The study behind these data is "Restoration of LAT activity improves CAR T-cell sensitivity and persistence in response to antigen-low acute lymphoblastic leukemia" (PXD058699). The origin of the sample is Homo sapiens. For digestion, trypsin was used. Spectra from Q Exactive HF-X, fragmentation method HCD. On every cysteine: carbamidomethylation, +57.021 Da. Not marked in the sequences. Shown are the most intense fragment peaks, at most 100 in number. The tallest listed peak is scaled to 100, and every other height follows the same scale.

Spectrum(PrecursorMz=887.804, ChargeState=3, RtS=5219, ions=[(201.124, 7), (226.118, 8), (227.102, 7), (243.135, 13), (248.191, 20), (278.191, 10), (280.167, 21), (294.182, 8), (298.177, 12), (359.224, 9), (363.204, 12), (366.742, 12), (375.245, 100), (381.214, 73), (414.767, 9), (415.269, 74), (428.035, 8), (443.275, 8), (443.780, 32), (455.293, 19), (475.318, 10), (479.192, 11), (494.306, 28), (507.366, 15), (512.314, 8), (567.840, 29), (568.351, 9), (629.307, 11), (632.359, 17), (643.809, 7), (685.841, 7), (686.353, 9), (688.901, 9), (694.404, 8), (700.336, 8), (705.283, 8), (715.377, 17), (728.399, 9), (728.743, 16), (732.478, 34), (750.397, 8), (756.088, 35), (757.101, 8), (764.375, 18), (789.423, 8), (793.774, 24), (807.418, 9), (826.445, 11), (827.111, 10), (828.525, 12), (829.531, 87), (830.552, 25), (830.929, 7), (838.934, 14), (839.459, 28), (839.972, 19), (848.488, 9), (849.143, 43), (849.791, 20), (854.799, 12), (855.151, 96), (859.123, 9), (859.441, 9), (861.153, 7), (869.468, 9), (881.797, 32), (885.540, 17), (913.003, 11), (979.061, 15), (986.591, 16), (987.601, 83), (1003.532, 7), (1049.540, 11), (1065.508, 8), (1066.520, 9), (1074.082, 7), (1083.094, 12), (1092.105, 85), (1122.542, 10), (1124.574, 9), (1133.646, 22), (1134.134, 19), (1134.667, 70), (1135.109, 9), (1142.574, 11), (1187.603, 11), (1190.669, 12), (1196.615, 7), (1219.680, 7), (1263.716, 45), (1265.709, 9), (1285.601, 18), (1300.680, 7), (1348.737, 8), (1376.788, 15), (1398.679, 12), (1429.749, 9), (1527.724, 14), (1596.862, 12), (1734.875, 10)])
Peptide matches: {"SPLT(ph)PEK(+4)EVGYLEFTGPPQK(+4)PPR(+6)": 0.65, "S(ph)PLTPEK(+4)EVGYLEFTGPPQK(+4)PPR(+6)": 0.30}
Same sequence; the site is what is uncertain.
Protein match: Protein-tyrosine kinase 2-beta (PTK2B, Q14289) | Location: 839-861
Peaks accounted for, assuming the first:
375.245 → y3
855.151 → precursor-98^3
829.531 → y7
1092.105 → y19^2
987.601 → y9
415.269 → y7^2
381.214 → b4-98
1134.667 → y10
1263.716 → y11
732.478 → y6
881.797 → precursor-18^3
443.780 → y8^2
567.840 → y10^2
494.306 → y9^2
280.167 → b3-18
455.293 → int PPQK(+4)
839.972 → y15-17^2
1285.601 → b11
764.375 → b13^2
715.377 → b13-98^2
632.359 → y11^2
507.366 → y4
979.061 → y17^2
1376.788 → y12
1527.724 → b13
243.135 → int LE
298.177 → b3
1398.679 → b12
1596.862 → y14
1083.094 → y19-18^2
366.742 → y6^2
913.003 → y16^2
479.192 → b4
826.445 → y21^3
1734.875 → b16-98
1122.542 → b10
278.191 → y2
1429.749 → b13-98
688.901 → y12^2
848.488 → y15^2
1066.520 → b9 13C
359.224 → int PEK(+4)
226.118 → int PQ
705.283 → b6
1065.508 → b9
227.102 → int PE